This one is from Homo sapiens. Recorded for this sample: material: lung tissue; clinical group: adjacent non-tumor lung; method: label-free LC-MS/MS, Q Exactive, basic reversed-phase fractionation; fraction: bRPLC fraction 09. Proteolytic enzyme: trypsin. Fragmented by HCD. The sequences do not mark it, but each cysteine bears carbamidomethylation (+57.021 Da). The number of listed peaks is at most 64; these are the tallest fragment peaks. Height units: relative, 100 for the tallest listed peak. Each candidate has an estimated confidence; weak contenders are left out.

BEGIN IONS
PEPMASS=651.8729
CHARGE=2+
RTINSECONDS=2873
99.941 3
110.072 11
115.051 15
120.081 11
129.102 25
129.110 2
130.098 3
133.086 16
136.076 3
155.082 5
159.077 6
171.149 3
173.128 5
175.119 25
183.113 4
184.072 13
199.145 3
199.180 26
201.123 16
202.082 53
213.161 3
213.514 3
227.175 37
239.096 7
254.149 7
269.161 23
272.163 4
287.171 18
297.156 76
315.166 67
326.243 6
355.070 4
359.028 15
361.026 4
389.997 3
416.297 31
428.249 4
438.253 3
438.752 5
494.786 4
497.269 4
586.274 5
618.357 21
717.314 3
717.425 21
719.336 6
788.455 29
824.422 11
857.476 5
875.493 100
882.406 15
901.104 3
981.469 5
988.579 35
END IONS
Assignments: 175.119 y(1) | 416.297 y(3) | 618.357 y(5) | 717.425 y(6) | 788.455 y(7) | 875.493 y(8) | 438.253 y(8)(2+) | 988.579 y(9) | 494.786 y(9)(2+) | 115.051 b(1) | 202.082 b(2) | 315.166 b(3) | 428.249 b(4) | 857.476 y(8)-H2O | 184.072 b(2)-H2O | 297.156 b(3)-H2O | 497.269 b(5)-H2O | 287.171 a(3) | 159.077 int. SA | 173.128 int. SL-CO | 183.113 int. SL-H2O | 199.180 int. LI-CO | 201.123 int. SL | 227.175 int. LI | 254.149 int. ISA-H2O | 272.163 int. ISA
Best match: [Carbamyl]-ASLISAVSDKLR (99%)
Mods: carbamylation on the N-terminus
Molecular formula: C55H99N17O19
Precursor error: +0.7 ppm
Matched intensity: 75%
Backbone bonds with an ion: 9 of 11
Measured neutral mass: 1301.731 Da